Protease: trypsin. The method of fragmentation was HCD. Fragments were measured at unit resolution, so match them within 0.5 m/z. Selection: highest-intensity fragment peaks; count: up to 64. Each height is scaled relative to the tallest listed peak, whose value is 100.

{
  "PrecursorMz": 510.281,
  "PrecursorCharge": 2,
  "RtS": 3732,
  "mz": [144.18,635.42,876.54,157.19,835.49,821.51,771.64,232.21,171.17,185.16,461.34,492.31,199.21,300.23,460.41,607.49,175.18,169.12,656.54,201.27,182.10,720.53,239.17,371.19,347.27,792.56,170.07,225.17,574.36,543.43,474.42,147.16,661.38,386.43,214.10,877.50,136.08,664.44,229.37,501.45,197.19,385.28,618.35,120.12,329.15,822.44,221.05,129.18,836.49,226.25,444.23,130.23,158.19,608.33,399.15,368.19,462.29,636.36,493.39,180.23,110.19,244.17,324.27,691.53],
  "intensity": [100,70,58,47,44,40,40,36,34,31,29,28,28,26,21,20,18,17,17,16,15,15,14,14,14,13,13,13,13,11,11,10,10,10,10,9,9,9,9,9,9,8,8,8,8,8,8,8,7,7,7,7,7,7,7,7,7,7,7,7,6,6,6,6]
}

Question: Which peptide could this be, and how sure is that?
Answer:
- ALDLM[Oxidation]LTAR	0.99

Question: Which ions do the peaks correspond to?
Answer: 175.18 y_1, 347.27 y_3, 460.41 y_4, 607.49 y_5, 720.53 y_6, 835.49 y_7, 185.16 b_2, 300.23 b_3, 385.28 a_4, 157.19 a_2 or y_1-18, 501.45 precursor-18^2, 608.33 y_5 iso1, 836.49 y_7 iso1

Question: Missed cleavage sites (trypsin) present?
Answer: No missed cleavages.

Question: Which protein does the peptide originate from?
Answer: 3-hydroxybutyryl-CoA dehydratase (DR_1151, Q9RV78), residues 202 to 210.